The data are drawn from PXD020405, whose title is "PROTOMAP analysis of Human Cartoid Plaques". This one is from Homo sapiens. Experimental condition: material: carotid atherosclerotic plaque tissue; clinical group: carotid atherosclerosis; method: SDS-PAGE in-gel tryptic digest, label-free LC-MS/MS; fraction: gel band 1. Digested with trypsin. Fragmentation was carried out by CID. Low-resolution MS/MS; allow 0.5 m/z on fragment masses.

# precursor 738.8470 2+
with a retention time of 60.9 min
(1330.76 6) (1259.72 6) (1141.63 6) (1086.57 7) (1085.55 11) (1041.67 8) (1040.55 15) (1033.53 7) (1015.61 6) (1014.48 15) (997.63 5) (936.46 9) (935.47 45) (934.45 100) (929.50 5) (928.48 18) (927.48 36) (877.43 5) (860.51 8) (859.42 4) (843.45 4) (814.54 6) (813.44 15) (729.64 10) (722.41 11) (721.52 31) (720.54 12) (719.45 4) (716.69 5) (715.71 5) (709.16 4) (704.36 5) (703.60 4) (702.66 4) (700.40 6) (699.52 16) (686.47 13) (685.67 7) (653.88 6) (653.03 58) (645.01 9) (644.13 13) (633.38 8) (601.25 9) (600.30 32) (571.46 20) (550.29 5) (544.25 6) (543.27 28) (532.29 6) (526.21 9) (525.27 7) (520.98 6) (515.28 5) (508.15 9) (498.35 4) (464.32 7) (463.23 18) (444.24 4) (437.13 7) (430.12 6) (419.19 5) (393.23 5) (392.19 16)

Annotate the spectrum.
392.19 [y3], 463.23 [y4], 600.30 [y5], 699.52 [y6], 813.44 [y7], 927.48 [y8], 1040.55 [y9], 520.98 [y9^2], 1141.63 [y10], 571.46 [y10^2], 653.03 [y11^2], 437.13 [b4], 550.29 [b5], 877.43 [b8], 1014.48 [b9], 1085.55 [b10], 543.27 [b10^2], 419.19 [b4-H2O], 532.29 [b5-H2O], 859.42 [b8-H2O], 729.64 [precursor-H2O^2], 393.23 [y3 isotope], 601.25 [y5 isotope], 700.40 [y6 isotope], 814.54 [y7 isotope], 928.48 [y8 isotope], 1015.61 [b9 isotope], 1041.67 [y9 isotope], 1086.57 [b10 isotope]

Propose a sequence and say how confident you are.
GDYTLNNVHAC(pam)AK, probability 90%

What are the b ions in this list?
b4, b5, b8, b9 and b10.

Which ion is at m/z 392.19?
The peak at m/z 392.19 comes from y3, that is, the last 3 residues (CAK), charge 1+.

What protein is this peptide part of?
Complement component C8 beta chain (C8B, P07358), residues 368 to 380.

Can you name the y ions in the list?
y3, y4, y5, y6, y7, y8, y9, y10 and y11.